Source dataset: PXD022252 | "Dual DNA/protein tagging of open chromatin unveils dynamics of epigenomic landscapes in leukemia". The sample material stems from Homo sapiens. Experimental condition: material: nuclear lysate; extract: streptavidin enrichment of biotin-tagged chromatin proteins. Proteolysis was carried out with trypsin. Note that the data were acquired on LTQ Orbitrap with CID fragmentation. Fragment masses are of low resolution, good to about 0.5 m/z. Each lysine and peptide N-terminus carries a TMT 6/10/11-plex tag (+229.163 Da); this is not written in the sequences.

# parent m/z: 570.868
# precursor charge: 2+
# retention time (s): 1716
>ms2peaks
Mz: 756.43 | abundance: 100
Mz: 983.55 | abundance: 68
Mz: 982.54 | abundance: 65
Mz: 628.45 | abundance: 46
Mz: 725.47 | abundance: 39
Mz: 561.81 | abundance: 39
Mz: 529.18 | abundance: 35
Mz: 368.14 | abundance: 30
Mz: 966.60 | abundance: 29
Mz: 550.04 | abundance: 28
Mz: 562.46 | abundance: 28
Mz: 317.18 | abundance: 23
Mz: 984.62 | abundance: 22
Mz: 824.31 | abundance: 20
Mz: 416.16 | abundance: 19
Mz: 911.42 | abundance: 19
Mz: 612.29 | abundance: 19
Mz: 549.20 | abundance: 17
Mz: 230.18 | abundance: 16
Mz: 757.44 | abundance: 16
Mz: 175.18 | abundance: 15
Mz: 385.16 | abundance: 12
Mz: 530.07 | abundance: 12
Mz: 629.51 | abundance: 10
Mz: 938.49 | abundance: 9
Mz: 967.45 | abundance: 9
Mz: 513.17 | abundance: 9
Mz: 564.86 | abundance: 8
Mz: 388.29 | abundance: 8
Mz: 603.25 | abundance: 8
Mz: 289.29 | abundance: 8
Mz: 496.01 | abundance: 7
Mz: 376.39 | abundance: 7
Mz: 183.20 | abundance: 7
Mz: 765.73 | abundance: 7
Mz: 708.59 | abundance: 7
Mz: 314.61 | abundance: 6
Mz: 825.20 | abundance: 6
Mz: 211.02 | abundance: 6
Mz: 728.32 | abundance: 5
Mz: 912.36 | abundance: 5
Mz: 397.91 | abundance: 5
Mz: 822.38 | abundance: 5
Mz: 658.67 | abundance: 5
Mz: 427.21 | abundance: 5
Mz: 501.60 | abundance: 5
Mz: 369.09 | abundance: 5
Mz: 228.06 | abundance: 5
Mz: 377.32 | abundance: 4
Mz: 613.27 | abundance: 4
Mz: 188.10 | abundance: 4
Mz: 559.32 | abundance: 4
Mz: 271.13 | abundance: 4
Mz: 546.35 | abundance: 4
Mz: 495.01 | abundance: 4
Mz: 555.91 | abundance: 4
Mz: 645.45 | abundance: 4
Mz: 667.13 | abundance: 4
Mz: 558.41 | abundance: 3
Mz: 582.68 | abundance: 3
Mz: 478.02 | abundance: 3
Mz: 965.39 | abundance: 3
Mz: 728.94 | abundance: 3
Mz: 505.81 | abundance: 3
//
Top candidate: SVLVQPLR - firm
Modifications: only the fixed ones | Chemical formula: C49[13C]4H94N13[15N]O13 | Matched intensity: 55% | Bonds covered: 6 of 7 | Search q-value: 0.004 | Source protein: La-related protein 4 (LARP4, Q71RC2) | Location: 632-639 | Species: Homo sapiens | Order not shown by the fragments: P6-L7
What each peak is: y1 = 175.18, y2-NH3 = 271.13, a1 = 289.29, b1 = 317.18, y3-NH3 = 368.14, y3-NH3 isotope = 369.09, y3 = 385.16, a2 = 388.29, b2 = 416.16, y4 = 513.17, b3 = 529.18, b3 isotope = 530.07, precursor-H2O++ = 561.81, y5 = 612.29, y5 isotope = 613.27, b4 = 628.45, b4 isotope = 629.51, y6 = 725.47, b5 = 756.43, b5 isotope = 757.44, y7 = 824.31, y7 isotope = 825.20, b7 = 966.60, b7 isotope = 967.45